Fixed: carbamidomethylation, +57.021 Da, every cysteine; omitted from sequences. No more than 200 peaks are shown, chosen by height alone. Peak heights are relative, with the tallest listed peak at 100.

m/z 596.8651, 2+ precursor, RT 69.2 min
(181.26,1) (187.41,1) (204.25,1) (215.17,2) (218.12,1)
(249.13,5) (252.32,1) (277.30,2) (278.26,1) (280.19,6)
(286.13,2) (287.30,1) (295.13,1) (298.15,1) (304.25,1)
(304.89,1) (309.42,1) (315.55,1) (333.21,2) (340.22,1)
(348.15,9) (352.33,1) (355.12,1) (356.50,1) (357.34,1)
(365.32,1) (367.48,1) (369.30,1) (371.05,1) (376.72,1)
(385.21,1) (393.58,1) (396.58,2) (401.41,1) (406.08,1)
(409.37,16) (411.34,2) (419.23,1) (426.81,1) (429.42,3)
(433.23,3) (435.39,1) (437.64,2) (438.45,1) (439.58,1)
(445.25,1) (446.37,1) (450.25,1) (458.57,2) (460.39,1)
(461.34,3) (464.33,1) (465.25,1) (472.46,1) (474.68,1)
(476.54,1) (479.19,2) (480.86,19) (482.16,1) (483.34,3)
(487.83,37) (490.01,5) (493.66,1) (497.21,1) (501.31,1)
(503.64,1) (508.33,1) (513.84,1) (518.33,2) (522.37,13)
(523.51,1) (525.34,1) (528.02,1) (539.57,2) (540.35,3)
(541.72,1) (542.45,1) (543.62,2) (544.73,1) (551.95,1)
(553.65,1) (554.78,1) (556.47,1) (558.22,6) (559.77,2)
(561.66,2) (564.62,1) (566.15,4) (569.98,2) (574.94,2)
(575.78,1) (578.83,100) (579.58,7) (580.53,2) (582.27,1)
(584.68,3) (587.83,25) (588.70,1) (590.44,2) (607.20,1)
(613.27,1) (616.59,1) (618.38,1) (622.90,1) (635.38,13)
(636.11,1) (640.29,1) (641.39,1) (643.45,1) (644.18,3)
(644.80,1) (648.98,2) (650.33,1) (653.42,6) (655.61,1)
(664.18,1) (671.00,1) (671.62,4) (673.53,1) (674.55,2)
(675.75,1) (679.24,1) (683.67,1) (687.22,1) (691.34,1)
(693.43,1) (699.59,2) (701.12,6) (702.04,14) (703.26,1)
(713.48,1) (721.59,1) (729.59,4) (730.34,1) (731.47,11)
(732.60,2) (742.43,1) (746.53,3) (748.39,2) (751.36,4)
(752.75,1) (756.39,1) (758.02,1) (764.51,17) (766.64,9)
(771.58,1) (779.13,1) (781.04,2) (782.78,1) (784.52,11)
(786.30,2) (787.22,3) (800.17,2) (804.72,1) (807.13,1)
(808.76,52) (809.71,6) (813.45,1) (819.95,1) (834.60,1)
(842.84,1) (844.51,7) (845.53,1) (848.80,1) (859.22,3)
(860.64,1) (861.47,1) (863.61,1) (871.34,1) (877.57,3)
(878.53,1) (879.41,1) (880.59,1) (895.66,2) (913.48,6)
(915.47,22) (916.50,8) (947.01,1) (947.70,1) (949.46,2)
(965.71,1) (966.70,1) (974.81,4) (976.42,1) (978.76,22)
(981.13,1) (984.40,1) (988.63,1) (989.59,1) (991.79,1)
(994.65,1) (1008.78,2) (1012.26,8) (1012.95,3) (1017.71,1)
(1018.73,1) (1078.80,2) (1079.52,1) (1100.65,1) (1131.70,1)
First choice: LTTLELLEVR[+6.0201]
P(correct): 0.99
Next best: none
Modifications: a heavy SILAC label on R10
Elemental formula: C47[13C]6H95N13O17
Monoisotopic mass: 1191.7170 Da
Intensity explained: 27%
Bond coverage: 7 of 9
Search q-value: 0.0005
Interpreted peaks: 215.17: b2, 280.19: y2, 409.37: y3, 411.34: b4-18, 429.42: b4, 480.86: y8-18^2+, 490.01: y8^2+, 522.37: y4, 523.51: y4 isotope, 558.22: b5, 587.83: p-18^2+, 635.38: y5, 653.42: b6-18, 746.53: y6-18, 764.51: y6, 766.64: b7-18, 784.52: b7, 877.57: y7, 878.53: y7 isotope, 913.48: b8, 978.76: y8

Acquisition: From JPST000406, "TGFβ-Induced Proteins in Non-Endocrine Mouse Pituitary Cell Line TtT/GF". Sample organism: Mus musculus. Recorded for this sample: strain: TtT/GF; material: cultured cells; silac mix: vehicle (light) and SB431542 TGFβ receptor I inhibitor (heavy); fraction: fraction 4. The peptides result from digestion with trypsin. The mass spectrometer used for acquisition was LTQ Orbitrap. MS2 resolution: low (0.5 m/z tolerance).